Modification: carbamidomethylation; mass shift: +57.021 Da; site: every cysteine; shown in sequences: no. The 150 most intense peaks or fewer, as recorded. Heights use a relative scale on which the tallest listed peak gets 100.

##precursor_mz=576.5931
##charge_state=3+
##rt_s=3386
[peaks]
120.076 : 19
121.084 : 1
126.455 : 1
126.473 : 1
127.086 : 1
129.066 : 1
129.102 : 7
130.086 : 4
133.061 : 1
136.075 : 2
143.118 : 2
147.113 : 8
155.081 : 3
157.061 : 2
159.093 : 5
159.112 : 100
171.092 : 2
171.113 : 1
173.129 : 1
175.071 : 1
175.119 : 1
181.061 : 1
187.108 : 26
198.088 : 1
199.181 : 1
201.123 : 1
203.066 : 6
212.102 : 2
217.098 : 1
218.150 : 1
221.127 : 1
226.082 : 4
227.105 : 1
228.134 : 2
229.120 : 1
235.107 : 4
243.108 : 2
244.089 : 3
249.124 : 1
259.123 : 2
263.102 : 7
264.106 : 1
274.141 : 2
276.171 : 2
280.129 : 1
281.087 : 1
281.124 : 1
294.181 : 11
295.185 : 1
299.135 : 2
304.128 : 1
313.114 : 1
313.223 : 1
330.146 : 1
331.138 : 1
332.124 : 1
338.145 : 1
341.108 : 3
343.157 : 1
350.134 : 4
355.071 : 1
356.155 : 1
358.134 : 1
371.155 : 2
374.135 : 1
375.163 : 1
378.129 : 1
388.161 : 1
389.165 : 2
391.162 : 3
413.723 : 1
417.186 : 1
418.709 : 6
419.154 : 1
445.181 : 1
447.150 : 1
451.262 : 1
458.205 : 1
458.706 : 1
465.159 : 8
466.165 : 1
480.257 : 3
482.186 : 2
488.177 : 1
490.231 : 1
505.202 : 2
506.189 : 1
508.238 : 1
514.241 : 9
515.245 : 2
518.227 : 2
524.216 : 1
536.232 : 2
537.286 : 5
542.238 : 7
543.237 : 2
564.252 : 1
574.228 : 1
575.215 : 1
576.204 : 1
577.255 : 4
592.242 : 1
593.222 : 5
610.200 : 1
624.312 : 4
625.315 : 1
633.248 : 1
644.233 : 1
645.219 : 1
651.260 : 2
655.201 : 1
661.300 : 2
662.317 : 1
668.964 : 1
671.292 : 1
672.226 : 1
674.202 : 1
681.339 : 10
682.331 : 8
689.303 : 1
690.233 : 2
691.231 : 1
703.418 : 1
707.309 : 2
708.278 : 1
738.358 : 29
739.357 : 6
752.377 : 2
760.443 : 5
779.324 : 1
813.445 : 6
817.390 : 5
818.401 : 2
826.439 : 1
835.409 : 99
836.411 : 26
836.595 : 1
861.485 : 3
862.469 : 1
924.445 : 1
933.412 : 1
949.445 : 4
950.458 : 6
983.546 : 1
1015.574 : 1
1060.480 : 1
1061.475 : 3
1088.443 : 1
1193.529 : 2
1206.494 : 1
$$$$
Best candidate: SVSDFDQNPGGSGWFK
Match confidence: 0.99
Modified residues: none
Molecular formula: C77H106N20O26
Monoisotopic mass: 1726.7587 Da
Error: -0.7 ppm
Share of listed intensity explained: 72%
Bond coverage: 14 of 15
Protein's organism: Sordaria macrospora
Neutral mass: 1726.757 Da
Peak annotations:
mz,ion
147.113,y1
294.181,y2
480.257,y3
537.286,y4
624.312,y5
681.339,y6
738.358,y7
835.409,y8
949.445,y9
187.108,b2
274.141,b3
389.165,b4
536.232,b5
651.260,b6
779.324,b7
129.102,y1-H2O
130.086,y1-NH3
276.171,y2-H2O
817.390,y8-H2O
1060.480,y10-NH3
661.300,y12-H2O^2+
371.155,b4-H2O
518.227,b5-H2O
633.248,b6-H2O
159.112,a2
508.238,a5
127.086,internal PG-CO
155.081,internal PG
175.071,internal SD-CO
203.066,internal SD
212.102,internal NP
235.107,internal DF-CO
243.108,internal QN
263.102,internal DF
299.135,internal PGGS
331.138,internal SGW
332.124,internal SDF-H2O
350.134,internal SDF
356.155,internal PGGSG
358.134,internal DQN
378.129,internal DFD
388.161,internal GSGW
391.162,internal FDQ
465.159,internal SDFD
505.202,internal FDQN
506.189,internal DFDQ
542.238,internal PGGSGW
159.093,W immonium
264.106,internal DF iso1
295.185,y2 iso1
466.165,internal SDFD iso1
543.237,internal PGGSGW iso1
625.315,y5 iso1
739.357,y7 iso1
836.411,y8 iso1

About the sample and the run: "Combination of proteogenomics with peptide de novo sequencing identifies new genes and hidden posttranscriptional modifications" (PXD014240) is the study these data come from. The sample under study is from Sordaria macrospora. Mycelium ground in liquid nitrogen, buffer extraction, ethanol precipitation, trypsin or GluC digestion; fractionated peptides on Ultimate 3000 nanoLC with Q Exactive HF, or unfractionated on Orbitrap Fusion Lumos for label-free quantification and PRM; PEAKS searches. Recorded for this sample: strain: R19027 (wild type); genotype: wild type; genome: PRJNA391581; material: mycelium; time: 7 days; medium: BMM liquid medium; method: trypsin digestion, pH 8. Protease used: trypsin.